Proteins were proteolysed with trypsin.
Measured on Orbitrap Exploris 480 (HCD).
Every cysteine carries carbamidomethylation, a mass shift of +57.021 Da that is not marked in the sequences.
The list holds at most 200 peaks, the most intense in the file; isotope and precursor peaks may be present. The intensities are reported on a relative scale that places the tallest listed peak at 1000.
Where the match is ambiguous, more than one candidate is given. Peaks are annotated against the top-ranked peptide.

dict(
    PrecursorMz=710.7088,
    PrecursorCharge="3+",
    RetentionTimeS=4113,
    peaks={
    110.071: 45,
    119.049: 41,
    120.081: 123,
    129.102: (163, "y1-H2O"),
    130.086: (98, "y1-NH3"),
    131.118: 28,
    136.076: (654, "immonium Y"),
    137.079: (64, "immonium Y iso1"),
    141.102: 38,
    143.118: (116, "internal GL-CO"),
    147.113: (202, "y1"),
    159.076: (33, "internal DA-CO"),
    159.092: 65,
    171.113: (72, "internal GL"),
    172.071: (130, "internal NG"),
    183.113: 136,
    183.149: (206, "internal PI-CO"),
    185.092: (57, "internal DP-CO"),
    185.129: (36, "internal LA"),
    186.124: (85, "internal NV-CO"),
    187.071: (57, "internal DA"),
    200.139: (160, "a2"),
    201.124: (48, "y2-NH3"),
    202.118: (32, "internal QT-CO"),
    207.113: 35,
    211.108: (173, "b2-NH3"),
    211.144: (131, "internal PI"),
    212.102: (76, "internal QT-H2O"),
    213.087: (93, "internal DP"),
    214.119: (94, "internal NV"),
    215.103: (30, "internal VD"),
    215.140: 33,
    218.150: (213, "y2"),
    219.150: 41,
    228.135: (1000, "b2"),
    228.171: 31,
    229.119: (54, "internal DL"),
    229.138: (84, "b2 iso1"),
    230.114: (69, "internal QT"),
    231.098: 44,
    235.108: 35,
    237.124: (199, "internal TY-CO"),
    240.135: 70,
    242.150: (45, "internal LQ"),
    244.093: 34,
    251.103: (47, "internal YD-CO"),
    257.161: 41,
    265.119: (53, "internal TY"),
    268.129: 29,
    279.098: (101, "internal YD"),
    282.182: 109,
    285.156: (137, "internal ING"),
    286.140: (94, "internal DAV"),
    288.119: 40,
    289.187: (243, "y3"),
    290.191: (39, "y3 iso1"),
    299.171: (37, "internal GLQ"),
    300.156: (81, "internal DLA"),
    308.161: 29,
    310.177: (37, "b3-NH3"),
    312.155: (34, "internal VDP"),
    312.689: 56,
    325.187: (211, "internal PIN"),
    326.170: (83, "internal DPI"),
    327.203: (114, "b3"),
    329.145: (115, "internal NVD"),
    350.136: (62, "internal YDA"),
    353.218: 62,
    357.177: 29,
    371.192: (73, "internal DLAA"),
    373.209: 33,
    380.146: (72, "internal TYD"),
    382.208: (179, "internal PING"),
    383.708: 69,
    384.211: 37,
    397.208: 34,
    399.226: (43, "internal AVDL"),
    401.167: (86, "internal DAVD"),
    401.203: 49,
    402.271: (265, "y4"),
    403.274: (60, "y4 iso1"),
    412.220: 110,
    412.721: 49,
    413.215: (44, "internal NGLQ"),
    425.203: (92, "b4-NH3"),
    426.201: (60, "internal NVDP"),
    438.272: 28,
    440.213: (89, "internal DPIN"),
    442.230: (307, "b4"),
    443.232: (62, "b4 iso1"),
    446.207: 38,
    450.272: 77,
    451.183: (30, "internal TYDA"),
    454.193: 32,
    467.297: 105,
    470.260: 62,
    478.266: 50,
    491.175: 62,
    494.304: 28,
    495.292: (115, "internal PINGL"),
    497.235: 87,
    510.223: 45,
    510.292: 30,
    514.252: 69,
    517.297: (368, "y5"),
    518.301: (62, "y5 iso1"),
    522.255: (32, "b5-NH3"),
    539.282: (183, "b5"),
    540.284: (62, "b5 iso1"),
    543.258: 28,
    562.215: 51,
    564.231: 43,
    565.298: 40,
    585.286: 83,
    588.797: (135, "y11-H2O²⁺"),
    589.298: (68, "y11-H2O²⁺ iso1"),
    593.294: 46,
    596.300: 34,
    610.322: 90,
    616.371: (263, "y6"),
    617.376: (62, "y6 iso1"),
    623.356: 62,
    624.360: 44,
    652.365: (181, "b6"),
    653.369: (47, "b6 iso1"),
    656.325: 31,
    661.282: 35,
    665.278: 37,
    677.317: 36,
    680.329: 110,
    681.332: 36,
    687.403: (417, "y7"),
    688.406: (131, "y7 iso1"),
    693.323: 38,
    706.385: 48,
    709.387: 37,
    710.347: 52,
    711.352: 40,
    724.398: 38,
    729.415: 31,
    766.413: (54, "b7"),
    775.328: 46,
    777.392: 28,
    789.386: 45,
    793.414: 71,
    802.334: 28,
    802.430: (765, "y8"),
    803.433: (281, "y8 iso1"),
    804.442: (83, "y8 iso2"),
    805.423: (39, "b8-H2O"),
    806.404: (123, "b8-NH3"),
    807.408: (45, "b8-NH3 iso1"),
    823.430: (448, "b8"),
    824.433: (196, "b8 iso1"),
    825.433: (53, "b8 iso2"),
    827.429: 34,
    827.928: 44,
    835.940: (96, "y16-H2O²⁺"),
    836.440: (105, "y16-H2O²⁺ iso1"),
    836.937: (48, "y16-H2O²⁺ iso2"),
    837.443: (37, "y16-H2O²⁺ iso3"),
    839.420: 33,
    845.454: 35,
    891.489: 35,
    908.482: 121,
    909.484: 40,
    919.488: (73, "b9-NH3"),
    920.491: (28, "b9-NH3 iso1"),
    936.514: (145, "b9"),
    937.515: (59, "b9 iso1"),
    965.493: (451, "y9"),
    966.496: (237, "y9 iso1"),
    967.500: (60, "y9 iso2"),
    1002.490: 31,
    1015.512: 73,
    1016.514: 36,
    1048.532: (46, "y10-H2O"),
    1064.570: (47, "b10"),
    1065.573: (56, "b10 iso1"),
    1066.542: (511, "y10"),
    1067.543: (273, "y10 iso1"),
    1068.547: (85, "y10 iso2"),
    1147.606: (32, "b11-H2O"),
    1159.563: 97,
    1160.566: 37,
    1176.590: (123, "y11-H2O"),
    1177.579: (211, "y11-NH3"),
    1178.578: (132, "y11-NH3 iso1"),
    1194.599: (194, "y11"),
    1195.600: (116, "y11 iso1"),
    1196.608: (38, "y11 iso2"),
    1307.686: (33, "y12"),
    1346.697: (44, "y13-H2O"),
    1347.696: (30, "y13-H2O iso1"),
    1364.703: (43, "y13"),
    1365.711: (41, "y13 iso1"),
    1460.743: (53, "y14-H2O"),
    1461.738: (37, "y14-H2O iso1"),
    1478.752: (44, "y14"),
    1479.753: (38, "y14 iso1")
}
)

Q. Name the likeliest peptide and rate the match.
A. INVDPINGLQTYDAVDLAAK
Match confidence: very strong

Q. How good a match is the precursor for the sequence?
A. The error is +1.9 ppm relative to the theoretical m/z of 710.7074.

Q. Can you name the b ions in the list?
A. b2, b3, b4, b5, b6, b7, b8, b9 and b10.

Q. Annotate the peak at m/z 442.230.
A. The peak at m/z 442.230 is the ion b4, which here means the first 4 residues (INVD), charge 1+.